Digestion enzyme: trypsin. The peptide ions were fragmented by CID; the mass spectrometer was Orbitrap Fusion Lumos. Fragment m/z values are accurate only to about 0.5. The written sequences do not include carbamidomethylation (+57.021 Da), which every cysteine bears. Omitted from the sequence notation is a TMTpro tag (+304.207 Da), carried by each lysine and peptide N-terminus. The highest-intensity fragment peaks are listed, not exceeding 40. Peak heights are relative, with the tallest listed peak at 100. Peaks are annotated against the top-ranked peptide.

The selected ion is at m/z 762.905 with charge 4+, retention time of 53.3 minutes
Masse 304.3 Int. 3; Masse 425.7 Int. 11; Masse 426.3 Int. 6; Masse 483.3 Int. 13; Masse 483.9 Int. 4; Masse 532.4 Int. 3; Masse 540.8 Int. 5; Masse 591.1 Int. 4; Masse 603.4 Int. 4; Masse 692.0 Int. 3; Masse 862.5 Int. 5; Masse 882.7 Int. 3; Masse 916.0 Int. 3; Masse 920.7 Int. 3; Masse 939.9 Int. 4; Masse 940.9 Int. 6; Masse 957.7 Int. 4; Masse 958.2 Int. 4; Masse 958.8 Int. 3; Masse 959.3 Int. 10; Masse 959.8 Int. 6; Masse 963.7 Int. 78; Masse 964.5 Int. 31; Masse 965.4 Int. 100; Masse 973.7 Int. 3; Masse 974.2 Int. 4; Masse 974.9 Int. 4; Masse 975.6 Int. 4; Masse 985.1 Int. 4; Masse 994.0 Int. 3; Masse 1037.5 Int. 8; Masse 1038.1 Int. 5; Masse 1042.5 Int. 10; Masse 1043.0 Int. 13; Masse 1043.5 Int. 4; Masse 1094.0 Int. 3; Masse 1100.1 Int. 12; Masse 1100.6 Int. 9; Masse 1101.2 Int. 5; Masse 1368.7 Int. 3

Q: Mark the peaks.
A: y(2) 2+ 304.3 | y(4) 2+ 425.7 | y(5) 2+ 483.3 | b(2) 532.4 | y(6) 2+ 540.8 | b(3) 603.4 | b(5) 862.5 | y(17) 3+ 882.7 | b(11) 2+ 920.7 | b(6)-H2O 957.7 | b(17) 3+ 959.3 | y(5) 965.4 | b(6) 975.6 | y(11) 2+ 994.0 | y(12) 2+ 1037.5 | b(13) 2+ 1042.5 | y(13) 2+ 1094.0 | b(14) 2+ 1100.1

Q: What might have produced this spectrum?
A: VQAMQISSEKEEDDNEKR - 0.99